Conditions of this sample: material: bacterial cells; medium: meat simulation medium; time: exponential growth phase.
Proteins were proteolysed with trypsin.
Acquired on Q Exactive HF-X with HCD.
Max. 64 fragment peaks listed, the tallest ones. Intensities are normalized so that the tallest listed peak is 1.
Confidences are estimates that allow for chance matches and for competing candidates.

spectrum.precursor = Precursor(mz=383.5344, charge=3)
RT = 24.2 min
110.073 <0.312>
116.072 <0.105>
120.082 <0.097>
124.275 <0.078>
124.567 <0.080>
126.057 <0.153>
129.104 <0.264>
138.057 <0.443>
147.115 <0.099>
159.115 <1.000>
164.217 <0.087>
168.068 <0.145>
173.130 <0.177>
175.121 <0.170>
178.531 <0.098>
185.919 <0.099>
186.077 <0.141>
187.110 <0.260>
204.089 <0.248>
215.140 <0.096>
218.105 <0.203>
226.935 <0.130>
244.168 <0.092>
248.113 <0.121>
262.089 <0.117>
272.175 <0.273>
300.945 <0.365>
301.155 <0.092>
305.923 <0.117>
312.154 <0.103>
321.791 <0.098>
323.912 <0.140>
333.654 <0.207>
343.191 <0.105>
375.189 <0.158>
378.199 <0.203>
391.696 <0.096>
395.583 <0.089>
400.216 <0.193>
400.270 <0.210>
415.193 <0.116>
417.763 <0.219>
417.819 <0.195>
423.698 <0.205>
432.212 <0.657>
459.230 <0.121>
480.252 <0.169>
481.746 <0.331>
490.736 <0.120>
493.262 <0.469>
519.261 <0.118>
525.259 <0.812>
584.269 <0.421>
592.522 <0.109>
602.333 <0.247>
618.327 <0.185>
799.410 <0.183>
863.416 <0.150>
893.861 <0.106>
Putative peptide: VSVNM[Oxidation]SDKPR
Certainty: 99%
Mods: oxidation on M5; Chemical formula: C46H81N15O17S; Precursor mass error: +13.7 ppm; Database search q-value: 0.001; Neutral mass: 1147.581 Da; Order not fixed by the main ion series: S6-D7
Ion assignments: 159.115 -> a2+ | 175.121 -> y1+ | 187.110 -> b2+ | 272.175 -> y2+ | 301.155 -> int SVN | 343.191 -> y6-CH4SO++ | 375.189 -> y6++ | 400.270 -> y3+ | 423.698 -> y7-NH3++ | 432.212 -> y7++ | 481.746 -> y8++ | 493.262 -> y9-CH4SO++ | 525.259 -> y9++ | 602.333 -> y5+ | 799.410 -> y7-CH4SO+ | 863.416 -> y7+